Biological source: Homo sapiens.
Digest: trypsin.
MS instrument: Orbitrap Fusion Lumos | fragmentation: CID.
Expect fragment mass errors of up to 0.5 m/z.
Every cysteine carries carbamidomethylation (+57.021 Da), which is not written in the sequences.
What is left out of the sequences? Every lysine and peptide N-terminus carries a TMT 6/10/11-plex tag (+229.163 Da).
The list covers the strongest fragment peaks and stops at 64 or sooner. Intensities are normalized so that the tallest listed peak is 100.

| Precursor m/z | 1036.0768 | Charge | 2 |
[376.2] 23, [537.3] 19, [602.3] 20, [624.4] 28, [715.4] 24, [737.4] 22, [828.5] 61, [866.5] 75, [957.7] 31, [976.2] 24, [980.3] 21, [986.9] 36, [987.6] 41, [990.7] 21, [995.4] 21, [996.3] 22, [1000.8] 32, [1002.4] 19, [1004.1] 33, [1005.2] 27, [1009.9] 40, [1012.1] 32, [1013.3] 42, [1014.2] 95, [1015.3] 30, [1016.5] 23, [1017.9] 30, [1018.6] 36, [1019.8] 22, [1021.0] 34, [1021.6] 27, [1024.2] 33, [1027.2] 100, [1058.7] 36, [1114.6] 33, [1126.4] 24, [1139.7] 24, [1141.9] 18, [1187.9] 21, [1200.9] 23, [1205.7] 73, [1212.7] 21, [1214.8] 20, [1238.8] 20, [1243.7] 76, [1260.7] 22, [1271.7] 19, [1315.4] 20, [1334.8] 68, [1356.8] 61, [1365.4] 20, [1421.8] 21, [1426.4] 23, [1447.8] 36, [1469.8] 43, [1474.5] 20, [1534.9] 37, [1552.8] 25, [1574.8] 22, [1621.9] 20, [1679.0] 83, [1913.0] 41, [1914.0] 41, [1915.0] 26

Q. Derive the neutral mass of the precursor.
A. It comes to 2070.139 Da, via (m/z − 1.00728) × 2.

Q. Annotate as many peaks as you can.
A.
602.3 → y5
715.4 → y6 +L
828.5 → y7 +L
957.7 → y8 +E
1058.7 → y9 +T
1205.7 → y10 +F
1334.8 → y11 +E
1447.8 → y12 +L
1534.9 → y13 +S
1621.9 → y14 +S
1679.0 → y15 +G
537.3 → b3 +YGS
624.4 → b4 +S
737.4 → b5 +L
866.5 → b6 +E
1114.6 → b8 +FT
1243.7 → b9 +E
1356.8 → b10 +L
1469.8 → b11 +L
995.4 → b7-H2O
1552.8 → b12-H2O
1027.2 → parent-H2O²⁺

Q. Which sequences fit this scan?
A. YGSSLEFTELLTLVNR (confidence 99%)

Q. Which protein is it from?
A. Caspase-6 (CASP6, P55212), residues 239 to 254.

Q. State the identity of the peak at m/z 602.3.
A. You are looking at y5 at m/z 602.3, which corresponds to the last 5 residues (TLVNR), charge 1+.

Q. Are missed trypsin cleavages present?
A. Count: 0.